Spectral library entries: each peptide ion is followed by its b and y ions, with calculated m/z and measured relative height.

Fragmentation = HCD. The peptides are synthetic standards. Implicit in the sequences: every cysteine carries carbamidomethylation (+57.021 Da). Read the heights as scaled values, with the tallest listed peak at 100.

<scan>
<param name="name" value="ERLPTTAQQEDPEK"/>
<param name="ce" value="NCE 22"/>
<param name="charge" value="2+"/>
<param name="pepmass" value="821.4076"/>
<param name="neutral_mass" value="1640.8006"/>
<mzs>147.113 286.151 373.208 399.235 488.235 698.383 745.336 748.355 756.886 769.420 873.395 1025.537 1154.580 1243.580 1269.607 1356.664 1495.702</mzs>
<intensities>8 5 100 5 14 3 3 7 30 5 3 5 15 4 89 6 5</intensities>
<ann>"y1" "b2" "y3" "b3" "y4" "b6" "y6" "b13²⁺" "y13²⁺" "b7" "y7" "b9" "b10" "y11" "b11" "y12" "b13"</ann>
</scan>

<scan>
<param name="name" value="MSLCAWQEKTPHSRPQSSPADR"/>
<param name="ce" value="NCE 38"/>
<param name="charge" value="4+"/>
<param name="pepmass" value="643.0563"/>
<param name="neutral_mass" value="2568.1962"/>
<mzs>175.119 219.080 458.236 550.776 619.305 632.300 667.832 669.665 693.344 718.355 746.687 782.403 784.382 813.393 846.924 857.411 910.954 1003.993 1039.512</mzs>
<intensities>57 23 7 13 14 6 100 10 15 53 33 46 8 18 54 20 41 24 21</intensities>
<ann>"y1" "b2" "y4" "y10²⁺" "y11²⁺" "y6" "y12²⁺" "y17³⁺" "y18³⁺" "y13²⁺" "y19³⁺" "y14²⁺" "y20³⁺" "y21³⁺" "y15²⁺" "y8" "y16²⁺" "y17²⁺" "y18²⁺"</ann>
</scan>

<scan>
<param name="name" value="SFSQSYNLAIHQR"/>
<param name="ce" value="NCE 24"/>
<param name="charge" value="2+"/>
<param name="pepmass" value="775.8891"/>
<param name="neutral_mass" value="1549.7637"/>
<mzs>175.119 235.108 303.178 322.140 440.236 450.198 537.230 551.294 553.320 615.323 624.358 658.839 700.294 732.373 737.442 814.337 851.485 927.421 998.458 1014.548 1101.580 1111.542 1229.639 1248.601 1316.671 1376.659</mzs>
<intensities>11 19 29 7 69 5 8 10 33 19 44 100 3 11 24 5 41 13 9 35 52 10 9 17 12 8</intensities>
<ann>"y1" "b2" "y2" "b3" "y3" "b4" "b5" "y9²⁺" "y4" "y10²⁺" "y5" "y11²⁺" "b6" "y12²⁺" "y6" "b7" "y7" "b8" "b9" "y8" "y9" "b10" "y10" "b11" "y11" "b12"</ann>
</scan>

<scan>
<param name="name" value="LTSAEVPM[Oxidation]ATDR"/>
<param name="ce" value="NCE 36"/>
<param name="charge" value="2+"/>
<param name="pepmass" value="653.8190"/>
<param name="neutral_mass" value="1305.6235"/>
<mzs>175.119 215.139 290.146 302.171 353.663 373.208 391.194 403.197 462.231 502.251 503.237 609.266 706.319 805.387 934.430 1005.467 1092.499 1193.547</mzs>
<intensities>33 25 4 3 26 3 4 2 10 5 4 4 100 21 17 9 24 4</intensities>
<ann>"y1" "b2" "y2" "b3" "y6²⁺" "b4" "y3" "y7²⁺" "y4" "b5" "y9²⁺" "y5" "y6" "y7" "y8" "y9" "y10" "y11"</ann>
</scan>

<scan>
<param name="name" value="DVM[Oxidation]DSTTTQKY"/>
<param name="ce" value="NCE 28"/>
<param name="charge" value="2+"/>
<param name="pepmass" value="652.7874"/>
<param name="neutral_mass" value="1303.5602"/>
<mzs>182.081 215.103 310.176 362.138 438.235 477.165 539.282 545.740 564.197 595.274 640.330 665.245 741.378 766.292 828.410 867.340 943.437 995.399 1090.472</mzs>
<intensities>13 48 63 40 18 21 29 67 13 9 30 3 36 3 44 3 100 4 87</intensities>
<ann>"y1" "b2" "y2" "b3" "y3" "b4" "y4" "y9²⁺" "b5" "y10²⁺" "y5" "b6" "y6" "b7" "y7" "b8" "y8" "b9" "y9"</ann>
</scan>

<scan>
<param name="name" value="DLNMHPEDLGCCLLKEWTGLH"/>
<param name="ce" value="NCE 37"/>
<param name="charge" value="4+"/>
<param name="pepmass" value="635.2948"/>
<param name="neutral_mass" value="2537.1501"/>
<mzs>156.077 229.118 269.161 326.182 343.161 427.230 435.727 613.309 628.826 688.992 708.842 737.352 742.352 770.687 793.895 837.356 851.408 870.447 915.929 964.456 983.531</mzs>
<intensities>100 17 9 11 2 12 5 8 4 6 5 5 10 3 5 3 4 13 3 14 6</intensities>
<ann>"y1" "b2" "y2" "y3" "b3" "y4" "y7²⁺" "y5" "y10²⁺" "y17³⁺" "y11²⁺" "y12²⁺" "y6" "y19³⁺" "y13²⁺" "b7" "y14²⁺" "y7" "y15²⁺" "y16²⁺" "y8"</ann>
</scan>

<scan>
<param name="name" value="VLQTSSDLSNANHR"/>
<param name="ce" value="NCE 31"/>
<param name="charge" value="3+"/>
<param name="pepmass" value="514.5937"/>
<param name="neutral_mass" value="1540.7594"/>
<mzs>175.119 213.160 312.178 341.218 406.212 426.221 463.726 507.242 550.758 601.281 611.301 665.311 698.333 931.473 1013.476</mzs>
<intensities>82 63 23 22 41 20 14 50 39 100 54 48 77 24 22</intensities>
<ann>"y1" "b2" "y2" "b3" "y7²⁺" "y3" "y8²⁺" "y9²⁺" "y10²⁺" "y11²⁺" "y5" "y12²⁺" "y6" "b9" "y9"</ann>
</scan>

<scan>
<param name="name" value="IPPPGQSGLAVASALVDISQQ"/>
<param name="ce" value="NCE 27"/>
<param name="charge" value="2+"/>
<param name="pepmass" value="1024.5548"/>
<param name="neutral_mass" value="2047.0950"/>
<mzs>147.076 211.144 275.135 362.167 475.251 590.278 689.346 734.383 802.430 847.467 873.468 918.504 960.500 1017.573 1031.537 1088.610 1175.642 1246.679 1359.763 1458.832 1573.858 1686.943 1773.974</mzs>
<intensities>57 5 47 100 23 35 19 7 15 22 6 30 10 70 8 47 23 57 50 90 52 66 15</intensities>
<ann>"y1" "b2" "y2" "y3" "y4" "y5" "y6" "b8" "y7" "b9" "y8" "b10" "y9" "b11" "y10" "b12" "b13" "b14" "b15" "b16" "b17" "b18" "b19"</ann>
</scan>

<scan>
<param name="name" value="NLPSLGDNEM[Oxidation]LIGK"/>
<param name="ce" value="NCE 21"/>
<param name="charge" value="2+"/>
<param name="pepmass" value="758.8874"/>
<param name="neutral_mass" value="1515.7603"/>
<mzs>147.113 204.134 228.134 317.218 325.187 412.219 430.302 525.303 553.282 577.338 582.325 596.798 645.324 697.352 701.866 706.380 820.423 935.450 940.437 992.472 1105.556 1192.588 1200.557 1289.641 1313.641</mzs>
<intensities>1 5 8 1 1 1 1 1 1 1 1 1 100 1 2 1 1 1 1 7 2 2 1 14 2</intensities>
<ann>"y1" "y2" "b2" "y3" "b3" "b4" "y4" "b5" "y10²⁺" "y5" "b6" "y11²⁺" "y12²⁺" "b7" "y13²⁺" "y6" "y7" "y8" "b9" "y9" "y10" "y11" "b11" "y12" "b12"</ann>
</scan>